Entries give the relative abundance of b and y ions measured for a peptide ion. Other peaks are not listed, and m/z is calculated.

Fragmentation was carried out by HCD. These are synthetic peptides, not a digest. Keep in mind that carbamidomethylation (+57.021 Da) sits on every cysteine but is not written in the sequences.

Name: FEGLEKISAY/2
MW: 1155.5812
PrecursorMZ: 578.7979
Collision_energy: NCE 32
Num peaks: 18
182.081 87 y1
253.118 26 y2
277.118 100 b2
334.140 52 b3
340.150 5 y3
447.224 7 b4
452.742 1 b8 2+
453.234 4 y4
576.266 8 b5
581.329 31 y5
704.361 7 b6
710.372 35 y6
817.445 14 b7
823.456 7 y7
880.477 70 y8
904.477 11 b8
975.515 9 b9
1009.520 14 y9

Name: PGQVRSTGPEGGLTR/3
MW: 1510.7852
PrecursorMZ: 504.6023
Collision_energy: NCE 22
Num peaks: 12
155.081 2 b2
283.140 1 b3
365.198 4 y7 2+
393.709 2 y8 2+
503.294 5 y5
505.257 100 b10 2+
565.799 2 y11 2+
615.333 4 y12 2+
632.336 1 y6
679.363 6 y13 2+
707.873 10 y14 2+
783.411 2 b8

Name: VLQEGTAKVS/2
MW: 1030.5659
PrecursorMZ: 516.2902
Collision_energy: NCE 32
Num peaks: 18
106.050 23 y1
205.118 29 y2
213.160 96 b2
333.213 43 y3
341.218 46 b3
404.250 30 y4
410.214 17 y8 2+
466.756 11 y9 2+
470.261 11 b4
505.298 9 y5
562.320 76 y6
628.330 7 b6
691.362 100 y7
699.367 13 b7
819.421 88 y8
827.462 23 b8
926.531 8 b9
932.505 30 y9

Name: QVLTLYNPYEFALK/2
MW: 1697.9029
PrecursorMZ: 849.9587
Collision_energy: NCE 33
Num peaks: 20
147.113 17 y1
228.134 90 b2
260.197 18 y2
331.234 19 y3
341.218 37 b3
434.234 4 y7 2+
442.266 16 b4
478.302 40 y4
555.350 4 b5
607.345 19 y5
718.413 2 b6
770.408 8 y6
832.456 9 b7
867.461 100 y7
981.504 58 y8
1144.567 83 y9
1257.651 35 y10
1358.699 50 y11
1471.783 45 y12
1570.852 1 y13

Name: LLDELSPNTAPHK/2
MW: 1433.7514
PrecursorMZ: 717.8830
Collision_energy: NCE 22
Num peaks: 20
147.113 6 y1
227.175 18 b2
342.202 15 b3
381.224 41 y3
452.262 12 y4
471.245 41 b4
547.285 6 y10 2+
553.309 3 y5
584.329 35 b5
604.799 44 y11 2+
661.341 15 y12 2+
671.361 21 b6
764.405 82 y7
851.437 100 y8
964.521 29 y9
983.504 6 b9
1054.542 18 b10
1093.564 12 y10
1208.591 41 y11
1288.653 6 b12

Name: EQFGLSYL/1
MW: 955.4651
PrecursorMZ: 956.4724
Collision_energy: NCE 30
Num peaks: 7
258.108 100 b2
295.165 35 y2
382.197 15 y3
462.198 33 b4
575.282 24 b5
662.314 7 b6
699.371 11 y6

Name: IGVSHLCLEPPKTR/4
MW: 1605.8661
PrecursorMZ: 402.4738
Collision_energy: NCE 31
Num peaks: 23
171.113 5 b2
175.119 8 y1
251.161 9 y4 2+
276.167 5 y2
299.687 97 y5 2+
384.197 3 b7 2+
404.262 8 y3
417.561 8 y10 3+
446.571 15 y11 3+
479.594 3 y12 3+
494.272 10 b5
498.601 25 y13 3+
500.766 7 y8 2+
501.314 70 y4
557.308 8 y9 2+
598.367 100 y5
625.837 6 y10 2+
669.353 13 y11 2+
727.410 8 y6
767.387 17 b7
840.494 5 y7
1000.524 5 y8
1113.609 3 y9

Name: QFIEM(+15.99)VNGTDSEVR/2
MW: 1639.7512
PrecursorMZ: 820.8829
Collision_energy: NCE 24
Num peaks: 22
175.119 12 y1
274.187 14 y2
276.134 36 b2
389.218 25 b3
403.230 5 y3
490.262 17 y4
518.261 8 b4
562.256 7 y10 2+
605.289 15 y5
626.777 14 y11 2+
665.296 8 b5
683.319 12 y12 2+
706.337 8 y6
756.854 3 y13 2+
763.358 46 y7
764.365 20 b6
877.401 100 y8
878.408 24 b7
976.469 42 y9
1123.505 34 y10
1252.547 46 y11
1365.631 31 y12

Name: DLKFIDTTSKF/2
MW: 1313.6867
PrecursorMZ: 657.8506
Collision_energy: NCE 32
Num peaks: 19
166.086 23 y1
229.118 8 b2
294.181 39 y2
357.213 14 b3
381.213 25 y3
482.261 12 y4
504.282 56 b4
543.795 41 y9 2+
583.309 31 y5
600.337 15 y10 2+
617.366 19 b5
698.336 39 y6
732.393 14 b6
811.420 57 y7
833.440 5 b7
934.488 6 b8
958.488 100 y8
1021.520 8 b9
1086.583 25 y9

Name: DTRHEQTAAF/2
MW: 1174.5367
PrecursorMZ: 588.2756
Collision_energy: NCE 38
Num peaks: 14
166.086 51 y1
237.123 25 y2
320.146 15 b5 2+
373.183 25 b3
384.175 100 b6 2+
434.699 67 b7 2+
470.218 26 b8 2+
505.736 5 b9 2+
510.242 28 b4
639.284 39 b5
767.343 18 b6
868.391 8 b7
939.428 11 b8
1010.465 10 b9

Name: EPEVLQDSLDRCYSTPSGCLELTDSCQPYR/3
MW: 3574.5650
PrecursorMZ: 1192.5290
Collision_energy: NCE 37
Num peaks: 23
175.119 22 y1
227.103 23 b2
356.145 13 b3
435.235 39 y3
455.214 4 b4
563.294 5 y4
723.324 11 y5
810.356 100 y6
925.383 30 y7
1026.431 55 y8
1139.515 46 y9
1225.530 10 y20 2+
1268.558 32 y10
1283.044 4 y21 2+
1339.586 7 y22 2+
1381.642 18 y11
1383.102 15 y23 2+
1383.615 15 b24 2+
1504.645 7 y25 2+
1561.187 6 y26 2+
1598.694 12 y13
1685.726 9 y14
1782.779 19 y15

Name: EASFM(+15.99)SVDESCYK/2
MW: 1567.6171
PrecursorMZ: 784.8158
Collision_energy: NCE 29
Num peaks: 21
147.113 13 y1
201.087 20 b2
288.119 13 b3
310.176 18 y2
435.187 4 b4
470.207 7 y3
557.239 14 y4
567.726 12 y9 2+
582.223 2 b5
641.260 9 y10 2+
669.255 5 b6
684.776 2 y11 2+
686.281 12 y5
768.323 1 b7
801.308 73 y6
883.350 2 b8
900.377 29 y7
987.409 100 y8
1134.444 40 y9
1281.513 8 y10
1368.545 10 y11

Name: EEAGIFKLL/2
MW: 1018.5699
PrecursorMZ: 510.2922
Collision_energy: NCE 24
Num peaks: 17
132.102 17 y1
245.186 14 y2
259.092 28 b2
317.220 5 y5 2+
330.130 5 b3
345.731 2 y6 2+
373.281 21 y3
381.250 17 y7 2+
387.151 3 b4
500.235 6 b5
520.349 100 y4
633.433 15 y5
647.304 2 b6
690.455 41 y6
761.492 51 y7
775.398 4 b7
888.483 6 b8